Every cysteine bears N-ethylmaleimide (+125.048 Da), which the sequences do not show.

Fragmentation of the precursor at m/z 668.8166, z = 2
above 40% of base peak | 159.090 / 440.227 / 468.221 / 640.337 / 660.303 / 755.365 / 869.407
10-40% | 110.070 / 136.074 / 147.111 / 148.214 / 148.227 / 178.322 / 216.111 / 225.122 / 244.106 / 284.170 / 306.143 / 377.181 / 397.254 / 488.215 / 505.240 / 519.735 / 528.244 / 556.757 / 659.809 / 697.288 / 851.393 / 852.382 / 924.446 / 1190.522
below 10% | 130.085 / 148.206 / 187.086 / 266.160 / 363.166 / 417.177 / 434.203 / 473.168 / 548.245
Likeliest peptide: (pyro)-QLGWNDGGELHK (confidence 99%)
Modifications: cyclisation to pyroglutamate on the N-terminus; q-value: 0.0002
Marked peaks:
mz,ion
110.070,imm H
130.085,y1-NH3
147.111,y1
159.090,imm W
216.111,GW-CO internal
225.122,b2
244.106,GW internal
266.160,y2-H2O
284.170,y2
397.254,y3
440.227,a4
468.221,b4
519.735,y9-NH3++
528.244,y9++
548.245,y10-NH3++
556.757,y10++
640.337,y6
659.809,precursor-H2O++
660.303,precursor-NH3++
697.288,b6
755.365,y7
851.393,y8-H2O
852.382,y8-NH3
869.407,y8
1190.522,b11

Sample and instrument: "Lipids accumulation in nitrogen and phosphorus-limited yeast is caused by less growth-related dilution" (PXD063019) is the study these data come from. The study's record names Yarrowia lipolytica and Rhodotorula toruloides. Enzymatic digestion was performed using trypsin. Which fragmentation method? HCD.